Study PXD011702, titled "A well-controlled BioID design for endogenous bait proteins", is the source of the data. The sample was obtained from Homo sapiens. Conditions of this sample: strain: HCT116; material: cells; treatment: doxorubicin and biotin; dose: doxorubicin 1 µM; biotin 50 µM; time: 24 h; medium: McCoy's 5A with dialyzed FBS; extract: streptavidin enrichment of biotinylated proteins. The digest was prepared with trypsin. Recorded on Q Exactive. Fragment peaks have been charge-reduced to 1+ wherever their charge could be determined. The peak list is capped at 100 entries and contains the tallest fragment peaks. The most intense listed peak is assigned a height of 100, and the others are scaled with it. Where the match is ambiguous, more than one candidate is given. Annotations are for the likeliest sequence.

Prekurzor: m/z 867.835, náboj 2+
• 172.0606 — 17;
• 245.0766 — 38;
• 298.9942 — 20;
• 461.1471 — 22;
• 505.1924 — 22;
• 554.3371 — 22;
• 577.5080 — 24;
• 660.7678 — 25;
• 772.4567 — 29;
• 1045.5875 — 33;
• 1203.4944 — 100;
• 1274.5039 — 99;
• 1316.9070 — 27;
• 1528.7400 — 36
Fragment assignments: y11 = 1203.4944, y12 = 1274.5039, b4 = 461.1471, int ED = 245.0766
Interpretation: SEDEAGCSSVDEESYK (prob. 60%)
Observed mass: 1733.655 Da